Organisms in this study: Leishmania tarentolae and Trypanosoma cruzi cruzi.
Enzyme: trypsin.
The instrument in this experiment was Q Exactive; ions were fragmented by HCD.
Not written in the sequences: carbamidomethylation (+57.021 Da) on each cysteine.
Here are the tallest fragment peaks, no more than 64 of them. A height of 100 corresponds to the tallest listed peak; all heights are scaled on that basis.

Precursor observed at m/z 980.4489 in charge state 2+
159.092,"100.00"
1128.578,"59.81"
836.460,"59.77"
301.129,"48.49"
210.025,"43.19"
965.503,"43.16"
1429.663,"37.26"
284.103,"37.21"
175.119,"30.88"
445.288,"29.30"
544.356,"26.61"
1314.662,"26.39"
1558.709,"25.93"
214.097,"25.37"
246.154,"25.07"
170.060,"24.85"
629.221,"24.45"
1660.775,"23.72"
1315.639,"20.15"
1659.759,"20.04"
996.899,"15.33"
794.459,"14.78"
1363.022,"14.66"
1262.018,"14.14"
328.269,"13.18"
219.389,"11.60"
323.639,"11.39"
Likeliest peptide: WNTEDWYEYEVAKAR (99%)
Modifications: none
Calculated monoisotopic mass: 1958.8799 Da
Error: +1.7 ppm
Cleavages seen: 11 of 14
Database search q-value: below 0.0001
Protein's organism: Leishmania tarentolae
Measured neutral mass: 1958.883 Da
Order taken from the database: W1-N2, Y9-E10, A12-K13
Peak identities:
- 175.119: y1 +R
- 246.154: y2 +A
- 445.288: y4 +AK
- 544.356: y5 +V
- 836.460: y7 +YE
- 965.503: y8 +E
- 1128.578: y9 +Y
- 1314.662: y10 +W
- 1429.663: y11 +D
- 1558.709: y12 +E
- 1659.759: y13 +T
- 301.129: b2 +WN
- 284.103: b2-NH3
- 629.221: b5-NH3
- 159.092: immonium W
- 1660.775: y13 isotope